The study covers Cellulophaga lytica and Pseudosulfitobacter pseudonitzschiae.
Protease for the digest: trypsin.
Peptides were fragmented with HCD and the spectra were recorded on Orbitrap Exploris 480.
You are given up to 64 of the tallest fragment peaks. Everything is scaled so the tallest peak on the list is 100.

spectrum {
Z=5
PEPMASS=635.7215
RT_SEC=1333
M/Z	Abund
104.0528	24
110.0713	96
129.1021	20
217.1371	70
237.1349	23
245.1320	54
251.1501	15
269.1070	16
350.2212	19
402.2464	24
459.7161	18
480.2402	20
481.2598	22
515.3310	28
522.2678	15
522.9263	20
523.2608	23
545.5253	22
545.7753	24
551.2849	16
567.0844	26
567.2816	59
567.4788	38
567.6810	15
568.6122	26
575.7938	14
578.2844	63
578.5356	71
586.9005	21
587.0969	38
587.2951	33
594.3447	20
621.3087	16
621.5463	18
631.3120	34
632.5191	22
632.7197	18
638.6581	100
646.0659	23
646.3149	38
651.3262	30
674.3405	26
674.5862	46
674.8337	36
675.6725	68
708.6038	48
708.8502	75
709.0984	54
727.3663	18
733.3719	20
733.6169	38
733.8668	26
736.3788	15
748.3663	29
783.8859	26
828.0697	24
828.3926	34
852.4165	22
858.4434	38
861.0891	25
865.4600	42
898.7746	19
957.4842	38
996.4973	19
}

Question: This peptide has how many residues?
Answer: Length: 29 residues.

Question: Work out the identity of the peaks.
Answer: 402.25: y3+ +QVR, 515.33: y4+ +I, 858.44: y8+, 551.28: y10++ +DK, 651.33: y12++ +AE, 480.24: y13+++ +H, 748.37: y14++ +G, 783.89: y15++ +A, 522.93: y15+++, 852.42: y16++ +H, 568.61: y16+++, 957.48: y18++ +PL, 638.66: y18+++, 861.09: y24+++, 898.77: y25+++ +L, 567.08: y26^5 +H, 245.13: b2+ +ML, 481.26: b4+ +VH, 594.34: b5+ +L, 865.46: b8+ +VGD, 996.50: b9+ +M, 567.28: b10++ +H, 631.31: b11++ +Q, 736.38: b13++ +PL, 217.14: a2+, 237.13: internal VH, 251.15: internal HL, 269.11: internal MH, 350.22: internal LVH, 104.05: immonium M, 110.07: immonium H, 523.26: y15+++ isotope

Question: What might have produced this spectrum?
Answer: {"MLVHLVGDMHQPLHAGHAEDKGGNDIQVR": "99%"}